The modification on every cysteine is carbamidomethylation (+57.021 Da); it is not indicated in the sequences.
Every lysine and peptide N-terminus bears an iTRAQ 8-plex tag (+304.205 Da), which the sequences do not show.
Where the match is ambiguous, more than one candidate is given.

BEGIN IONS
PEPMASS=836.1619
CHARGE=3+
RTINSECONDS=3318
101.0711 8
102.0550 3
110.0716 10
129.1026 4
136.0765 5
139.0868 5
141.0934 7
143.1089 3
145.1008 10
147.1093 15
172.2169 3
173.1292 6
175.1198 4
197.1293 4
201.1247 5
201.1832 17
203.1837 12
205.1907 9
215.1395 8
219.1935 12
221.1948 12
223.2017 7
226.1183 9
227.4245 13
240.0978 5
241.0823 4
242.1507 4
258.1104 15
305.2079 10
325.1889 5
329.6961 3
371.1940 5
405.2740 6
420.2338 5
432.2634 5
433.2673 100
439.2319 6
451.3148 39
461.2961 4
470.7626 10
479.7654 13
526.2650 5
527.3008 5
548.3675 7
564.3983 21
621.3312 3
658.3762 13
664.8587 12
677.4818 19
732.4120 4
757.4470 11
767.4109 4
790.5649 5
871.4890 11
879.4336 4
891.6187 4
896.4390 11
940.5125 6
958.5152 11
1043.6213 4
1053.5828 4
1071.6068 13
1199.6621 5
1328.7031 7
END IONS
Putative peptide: QPQVNSLQEISSTLLIK (99%)
Modifications: only the fixed ones; Bond coverage: 13 of 16; Source protein: Nesprin-2 (SYNE2, A0A452F2C5); Species: Capra hircus; Precursor neutral mass: 2505.464 Da
Fragment matches: 101.0711: imm Q | 102.0550: imm E | 197.1293: int TL-H2O | 215.1395: int TL | 226.1183: int PQ | 242.1507: int LQ | 305.2079: tag ion | 405.2740: a1 | 433.2673: b1 | 451.3148: y1 | 564.3983: y2 | 658.3762: b3 | 677.4818: y3 | 757.4470: b4 | 790.5649: y4 | 871.4890: b5 | 891.6187: y5 | 940.5125: b6-H2O | 958.5152: b6 | 1053.5828: b7-H2O | 1071.6068: b7 | 1199.6621: b8 | 1328.7031: b9

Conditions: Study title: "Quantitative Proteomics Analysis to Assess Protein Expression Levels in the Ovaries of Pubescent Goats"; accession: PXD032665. Sample organism: Capra hircus. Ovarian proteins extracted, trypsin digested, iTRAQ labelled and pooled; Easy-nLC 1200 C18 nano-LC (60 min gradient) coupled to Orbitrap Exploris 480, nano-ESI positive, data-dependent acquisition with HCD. Recorded for this sample: strain: Anhui white goat; material: ovary; itraq mix: prepubertal and pubertal ovaries. Peptides were generated by digestion with trypsin.